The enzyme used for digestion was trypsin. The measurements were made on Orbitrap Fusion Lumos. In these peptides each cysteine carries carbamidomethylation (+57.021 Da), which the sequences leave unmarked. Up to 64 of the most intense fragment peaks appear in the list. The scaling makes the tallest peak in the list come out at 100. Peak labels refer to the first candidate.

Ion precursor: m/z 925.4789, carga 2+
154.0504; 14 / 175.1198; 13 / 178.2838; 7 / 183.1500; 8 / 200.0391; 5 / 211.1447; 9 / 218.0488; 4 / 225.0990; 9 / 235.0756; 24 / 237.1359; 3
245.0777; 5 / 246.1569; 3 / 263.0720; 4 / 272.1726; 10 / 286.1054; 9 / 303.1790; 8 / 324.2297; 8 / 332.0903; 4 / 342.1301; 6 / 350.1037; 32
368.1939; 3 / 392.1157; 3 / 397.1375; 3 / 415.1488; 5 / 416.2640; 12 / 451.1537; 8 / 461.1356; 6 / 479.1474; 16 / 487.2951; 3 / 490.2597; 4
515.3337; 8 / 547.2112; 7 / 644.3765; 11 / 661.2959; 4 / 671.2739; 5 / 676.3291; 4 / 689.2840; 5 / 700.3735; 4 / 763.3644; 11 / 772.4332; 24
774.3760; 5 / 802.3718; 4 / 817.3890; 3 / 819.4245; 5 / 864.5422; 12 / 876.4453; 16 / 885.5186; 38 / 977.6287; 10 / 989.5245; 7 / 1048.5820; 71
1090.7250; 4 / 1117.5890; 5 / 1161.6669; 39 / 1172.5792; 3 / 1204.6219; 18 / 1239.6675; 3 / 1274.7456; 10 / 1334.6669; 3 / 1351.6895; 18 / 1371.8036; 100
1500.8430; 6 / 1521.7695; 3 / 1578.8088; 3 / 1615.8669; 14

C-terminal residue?
R, arginine.

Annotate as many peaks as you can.
ion	m/z
y1+ +R	175.1198
y2+ +Q	303.1790
y3+ +L	416.2640
y4+ +V	515.3337
y5+ +Q[Deamidated]	644.3765
y6+ +Q	772.4332
y7+ +L	885.5186
y8+ +Y	1048.5820
y9+ +L	1161.6669
y10+ +L	1274.7456
y11+ +P	1371.8036
y12+ +E	1500.8430
y13+ +D	1615.8669
b2+ +SM[Oxidation]	235.0756
b3+ +D	350.1037
b4+ +E	479.1474
b6+ +PL	689.2840
b7+ +L	802.3718
b3-CH4SO+	286.1054
b3-H2O+	332.0903
b4-CH4SO+	415.1488
b4-H2O+	461.1356
b6-H2O+	671.2739
a4+	451.1537
a7+	774.3760
int(PL-CO)	183.1500
int(PL)	211.1447
int(DE)	245.0777
int(M[Oxidation]D)	263.0720
int(PLL)	324.2297
int(DEP)	342.1301
int(M[Oxidation]DE)	392.1157
int(PLLY)	487.2951

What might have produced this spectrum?
* SM[Oxidation]DEPLLYLQQ[Deamidated]VLQR	0.95

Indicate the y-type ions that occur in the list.
y1, y2, y3, y4, y5, y6, y7, y8, y9, y10, y11, y12 and y13.